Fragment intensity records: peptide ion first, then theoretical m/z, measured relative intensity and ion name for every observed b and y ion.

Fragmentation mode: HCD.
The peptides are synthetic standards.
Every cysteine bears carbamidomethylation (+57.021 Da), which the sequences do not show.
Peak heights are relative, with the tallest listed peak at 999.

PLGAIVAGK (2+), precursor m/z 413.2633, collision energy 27
147.113 60 y1
204.134 86 y2
211.144 286 b2
244.166 10 y5^2
268.166 49 b3
275.171 130 y3
339.203 76 b4
364.737 17 y8^2
374.240 87 y4
452.287 46 b5
487.324 60 y5
551.355 34 b6
558.361 40 y6
615.382 999 y7
622.392 10 b7
728.466 390 y8

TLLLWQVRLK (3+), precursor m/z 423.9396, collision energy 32
147.113 61 y1
215.139 389 b2
260.197 42 y2
322.216 14 y5^2
328.223 59 b3
415.256 441 y6^2
416.298 132 y3
471.798 283 y7^2
515.366 380 y4
528.340 226 y8^2
584.882 20 y9^2
643.425 771 y5
829.504 999 y6
942.588 190 y7
1055.672 10 y8

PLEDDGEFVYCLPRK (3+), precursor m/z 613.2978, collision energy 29
147.113 24 y1
211.144 230 b2
257.179 16 y4^2
303.214 16 y2
337.194 68 y5^2
340.187 117 b3
400.267 346 y3
418.726 275 y6^2
455.214 155 b4
468.260 83 y7^2
513.351 238 y4
541.794 84 y8^2
570.241 105 b5
606.316 18 y9^2
627.262 45 b6
634.826 107 y10^2
673.381 624 y5
692.340 107 y11^2
749.853 175 y12^2
756.305 410 b7
814.375 571 y13^2
836.445 999 y6
846.390 8 b14^2
870.917 287 y14^2
903.373 338 b8
935.513 251 y7
1002.441 134 b9
1082.582 133 y8
1165.505 19 b10
1211.624 13 y9
1268.646 14 y10
1325.535 7 b11
1383.673 11 y11
1498.699 15 y12

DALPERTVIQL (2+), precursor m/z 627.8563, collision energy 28
132.102 68 y1
187.071 348 b2
260.160 209 y2
300.155 176 b3
373.245 52 y3
392.203 9 b7^2
397.208 6 b4
441.738 22 b8^2
478.282 310 y8^2
498.280 12 b9^2
534.824 40 y9^2
562.309 16 b10^2
682.352 13 b6
729.462 23 y6
783.400 29 b7
858.504 32 y7
882.468 216 b8
955.557 999 y8
995.552 422 b9
1068.641 20 y9
1123.611 65 b10

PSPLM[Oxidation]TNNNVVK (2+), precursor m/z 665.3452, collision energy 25
147.113 41 y1
185.092 54 b2
246.181 43 y2
282.145 4 b3
345.250 7 y3
395.229 21 b4
459.293 6 y4
468.234 8 y8^2
524.776 12 y9^2
542.264 23 b5
573.303 999 y10^2
616.819 149 y11^2
643.312 7 b6
687.378 20 y6
757.355 4 b7
788.426 60 y7
935.461 71 y8
985.441 15 b9
1048.546 22 y9
1084.509 30 b10
1145.598 82 y10
1183.578 19 b11
1232.630 15 y11

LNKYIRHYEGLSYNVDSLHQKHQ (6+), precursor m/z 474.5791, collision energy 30
147.076 787 y1
228.134 52 b2
284.135 357 y2
339.178 231 y5^2
395.720 86 y6^2
412.230 96 y3
425.560 103 b10^3
439.236 614 y7^2
463.254 90 b11^3
492.265 197 b12^3
496.749 999 y8^2
519.293 42 b4
540.289 148 y4
544.804 144 b8^2
546.283 245 y9^2
603.305 153 y10^2
609.325 159 b9^2
637.836 645 b10^2
677.348 168 y5
694.378 503 b11^2
737.894 599 b12^2
819.425 196 b13^2

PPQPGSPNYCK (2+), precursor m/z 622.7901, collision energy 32
147.113 126 y1
195.113 64 b2
307.143 343 y2
323.171 262 b3
341.155 10 y5^2
420.224 59 b4
461.708 84 y8^2
470.207 104 y3
477.246 13 b5
525.737 9 y9^2
564.278 173 b6
574.264 179 y10^2
584.250 12 y4
681.302 258 y5
768.334 38 y6
775.373 315 b8
825.356 88 y7
922.409 999 y8
938.437 206 b9
1050.467 37 y9
1098.467 51 b10
1147.520 90 y10